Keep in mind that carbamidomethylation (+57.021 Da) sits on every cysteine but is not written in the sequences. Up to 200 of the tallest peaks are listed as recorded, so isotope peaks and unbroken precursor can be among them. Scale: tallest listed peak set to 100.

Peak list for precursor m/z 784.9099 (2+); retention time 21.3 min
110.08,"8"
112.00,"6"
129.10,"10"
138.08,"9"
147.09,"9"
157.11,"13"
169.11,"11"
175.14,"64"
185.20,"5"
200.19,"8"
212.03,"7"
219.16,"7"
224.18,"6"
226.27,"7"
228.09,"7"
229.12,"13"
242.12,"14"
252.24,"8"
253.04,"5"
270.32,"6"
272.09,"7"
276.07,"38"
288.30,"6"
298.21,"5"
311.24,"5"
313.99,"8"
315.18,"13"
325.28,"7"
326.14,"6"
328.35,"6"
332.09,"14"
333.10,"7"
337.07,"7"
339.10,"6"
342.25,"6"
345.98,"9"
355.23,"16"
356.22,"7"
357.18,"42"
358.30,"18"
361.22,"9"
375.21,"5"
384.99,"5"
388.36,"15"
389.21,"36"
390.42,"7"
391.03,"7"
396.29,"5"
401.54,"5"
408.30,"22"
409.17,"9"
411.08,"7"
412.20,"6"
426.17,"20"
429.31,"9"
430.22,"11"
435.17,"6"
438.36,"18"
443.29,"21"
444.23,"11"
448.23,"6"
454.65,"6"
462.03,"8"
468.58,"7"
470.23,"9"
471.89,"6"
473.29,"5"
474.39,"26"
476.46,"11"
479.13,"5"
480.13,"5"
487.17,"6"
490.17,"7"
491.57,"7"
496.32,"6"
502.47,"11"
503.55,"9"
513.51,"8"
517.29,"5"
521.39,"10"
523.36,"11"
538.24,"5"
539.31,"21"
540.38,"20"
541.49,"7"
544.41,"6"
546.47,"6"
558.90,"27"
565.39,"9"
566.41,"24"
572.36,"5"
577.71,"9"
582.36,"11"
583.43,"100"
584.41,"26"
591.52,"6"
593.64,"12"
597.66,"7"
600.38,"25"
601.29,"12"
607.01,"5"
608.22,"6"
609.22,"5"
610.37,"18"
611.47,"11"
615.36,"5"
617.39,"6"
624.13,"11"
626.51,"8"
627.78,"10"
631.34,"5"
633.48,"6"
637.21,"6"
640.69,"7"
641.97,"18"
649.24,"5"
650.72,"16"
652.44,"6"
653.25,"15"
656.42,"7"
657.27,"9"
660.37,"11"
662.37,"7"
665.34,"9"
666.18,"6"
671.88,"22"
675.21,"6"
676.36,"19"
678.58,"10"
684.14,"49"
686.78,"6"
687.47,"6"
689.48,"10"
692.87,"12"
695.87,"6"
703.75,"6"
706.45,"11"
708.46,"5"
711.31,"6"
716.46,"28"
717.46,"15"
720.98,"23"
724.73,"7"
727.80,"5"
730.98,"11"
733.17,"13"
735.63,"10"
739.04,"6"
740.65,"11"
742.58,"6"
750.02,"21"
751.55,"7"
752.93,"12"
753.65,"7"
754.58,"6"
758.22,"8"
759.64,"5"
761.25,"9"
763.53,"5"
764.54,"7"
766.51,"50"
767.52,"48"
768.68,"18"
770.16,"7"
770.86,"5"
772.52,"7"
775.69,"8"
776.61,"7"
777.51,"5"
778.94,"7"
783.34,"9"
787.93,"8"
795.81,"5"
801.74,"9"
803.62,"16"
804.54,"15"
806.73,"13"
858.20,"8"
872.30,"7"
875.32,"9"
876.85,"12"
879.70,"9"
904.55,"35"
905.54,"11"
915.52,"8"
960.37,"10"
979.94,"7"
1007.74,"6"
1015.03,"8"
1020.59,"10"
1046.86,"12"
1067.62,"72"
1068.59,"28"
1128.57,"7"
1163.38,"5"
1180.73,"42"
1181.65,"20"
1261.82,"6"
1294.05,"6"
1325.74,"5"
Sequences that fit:
  GAM[Oxidation]IIYTSGTTGRPK 98%
Mods: oxidation on M3
Formula: C67H113N19O22S
Precursor mass error: +1.5 ppm
Matched intensity: 21%
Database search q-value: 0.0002
Residues the ladder does not order: G1-A2, G9-R13
Assigned peaks: 1067.62 is y10+, 766.51 is b7+, 1180.73 is y11+, 276.07 is b3+, 389.21 is b4+, 904.55 is y9+, 716.46 is y7+, 1068.59 is y10+ 13C, 474.39 is a5+, 720.98 is y13++, 1181.65 is y11+ 13C, 803.62 is y8+, 717.46 is y7+ 13C, 502.47 is b5+, 905.54 is y9+ 13C, 129.10 is b2+, 361.22 is a4+, 147.09 is y1+, 665.34 is b6+, 1325.74 is b13+

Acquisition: The peptides result from digestion with trypsin. Mass spectrometer used: Orbitrap Eclipse. The fragment scans are low resolution (about ±0.5 m/z).